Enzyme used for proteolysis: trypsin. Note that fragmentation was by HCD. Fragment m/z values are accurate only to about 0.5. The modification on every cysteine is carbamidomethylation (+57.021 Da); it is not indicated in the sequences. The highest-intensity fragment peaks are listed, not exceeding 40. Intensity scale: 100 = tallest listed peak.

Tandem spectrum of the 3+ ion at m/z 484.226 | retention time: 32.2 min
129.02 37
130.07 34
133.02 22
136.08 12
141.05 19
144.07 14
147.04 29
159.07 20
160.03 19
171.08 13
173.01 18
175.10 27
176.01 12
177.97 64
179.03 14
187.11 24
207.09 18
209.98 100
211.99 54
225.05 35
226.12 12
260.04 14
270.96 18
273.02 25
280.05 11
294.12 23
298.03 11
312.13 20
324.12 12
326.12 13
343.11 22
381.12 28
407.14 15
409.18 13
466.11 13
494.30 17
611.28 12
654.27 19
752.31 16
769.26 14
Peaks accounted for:
129.02 y1-H2O
147.04 y1
159.07 a2
187.11 b2
294.12 y2
324.12 b3
381.12 y3
407.14 b4-H2O
494.30 y4
654.27 y5
752.31 y6-NH3
769.26 y6
Match: VSHTQEDCLSFK
Estimated confidence: confident, 99%
Modified residues: only the fixed ones; Chemical formula: C61H95N17O22S; Calculated monoisotopic mass: 1449.6558 Da; Bond coverage: 8 of 11; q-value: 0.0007; Precursor neutral mass: 1449.656 Da; Order not shown by the fragments: V1-S2, T4-E6